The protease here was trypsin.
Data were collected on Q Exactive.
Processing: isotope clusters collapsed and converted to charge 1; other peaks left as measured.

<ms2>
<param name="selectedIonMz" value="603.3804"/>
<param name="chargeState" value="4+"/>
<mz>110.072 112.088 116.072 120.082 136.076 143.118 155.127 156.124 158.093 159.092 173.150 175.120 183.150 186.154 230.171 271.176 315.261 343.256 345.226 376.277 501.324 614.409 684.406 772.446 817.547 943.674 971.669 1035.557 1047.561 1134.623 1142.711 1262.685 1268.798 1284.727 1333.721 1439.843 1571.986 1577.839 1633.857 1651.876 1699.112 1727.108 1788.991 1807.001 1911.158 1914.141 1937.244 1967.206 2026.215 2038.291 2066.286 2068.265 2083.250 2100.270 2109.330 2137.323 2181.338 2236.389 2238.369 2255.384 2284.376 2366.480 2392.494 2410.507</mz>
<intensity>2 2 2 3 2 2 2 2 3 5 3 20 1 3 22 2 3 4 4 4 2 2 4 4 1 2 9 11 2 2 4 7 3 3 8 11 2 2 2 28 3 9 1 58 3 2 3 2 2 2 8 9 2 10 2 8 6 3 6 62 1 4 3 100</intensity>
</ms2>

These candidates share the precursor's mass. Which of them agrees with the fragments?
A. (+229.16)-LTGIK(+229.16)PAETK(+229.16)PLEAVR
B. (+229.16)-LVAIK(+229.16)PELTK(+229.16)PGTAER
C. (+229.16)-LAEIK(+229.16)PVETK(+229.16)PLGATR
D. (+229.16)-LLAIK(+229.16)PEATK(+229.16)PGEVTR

Pick A, (+229.16)-LTGIK(+229.16)PAETK(+229.16)PLEAVR. Matched ions (b and y): 17 for A, 4 for B, 4 for C and 4 for D.

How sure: 99%
Fragment assignments: immonium R-NH3 112.088, y1-NH3 158.093, y1 175.120, whole tag 230.171, a1 315.261, b1 343.256, y3 345.226, b3 501.324, b4 614.409, y6 684.406, a5 943.674, b5 971.669, y8 1142.711, b8 1268.798, y11 1439.843, a10 1699.112, b10 1727.108, b12 1937.244, y14 1967.206, a13 2038.291, b13 2066.286, y15 2068.265, a14 2109.330, b14 2137.323, b15 2236.389, p 2410.507